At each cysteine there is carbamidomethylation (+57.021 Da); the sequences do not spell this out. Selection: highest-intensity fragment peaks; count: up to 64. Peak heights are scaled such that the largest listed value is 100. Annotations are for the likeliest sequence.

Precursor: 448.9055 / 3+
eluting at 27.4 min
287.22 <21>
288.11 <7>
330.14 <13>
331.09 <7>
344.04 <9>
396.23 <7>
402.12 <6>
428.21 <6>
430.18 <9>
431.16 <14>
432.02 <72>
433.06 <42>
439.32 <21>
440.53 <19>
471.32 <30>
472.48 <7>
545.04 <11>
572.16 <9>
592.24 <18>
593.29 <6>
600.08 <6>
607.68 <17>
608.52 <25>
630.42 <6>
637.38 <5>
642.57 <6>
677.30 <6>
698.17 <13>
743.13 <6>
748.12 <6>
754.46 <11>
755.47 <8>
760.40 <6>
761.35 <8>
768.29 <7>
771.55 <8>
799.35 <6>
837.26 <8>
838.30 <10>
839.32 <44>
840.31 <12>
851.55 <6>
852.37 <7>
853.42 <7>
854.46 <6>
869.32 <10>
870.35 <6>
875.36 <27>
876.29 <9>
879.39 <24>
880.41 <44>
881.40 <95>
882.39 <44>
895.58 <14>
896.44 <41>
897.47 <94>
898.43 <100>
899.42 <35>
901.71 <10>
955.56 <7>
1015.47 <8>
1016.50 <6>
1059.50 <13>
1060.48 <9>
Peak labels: 545.04 = y(10) 2+ | 287.22 = z(2) | 471.32 = z(4) | 754.46 = z(7) | 1015.47 = z(9) | 428.21 = b(5) | 592.24 = c(6) | 875.36 = c(9) | 1059.50 = c(11) | 608.52 = c(12) 2+
Proposed sequence: NAAGNFGPELARK
How sure: 0.99
Other candidates: none in contention
Elemental formula: C58H93N19O18; Calculated mass: 1343.6946 Da; Matched intensity: 14%; Bonds covered: 7 of 12; Source protein: Sphingolipid long chain base-responsive protein LSP1 (LSP1, Q12230); Measured neutral mass: 1343.695 Da; Residues the ladder does not order: N1-A3, G7-E9, L10-A11

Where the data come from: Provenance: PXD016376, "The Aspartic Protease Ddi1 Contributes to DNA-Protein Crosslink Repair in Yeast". The sample was obtained from Saccharomyces cerevisiae. Experimental condition: material: chromatin fraction. Proteolysis was carried out with trypsin. Spectra were acquired by EThcD fragmentation; the instrument was Orbitrap Fusion. Fragments were measured at unit resolution, so match them within 0.5 m/z.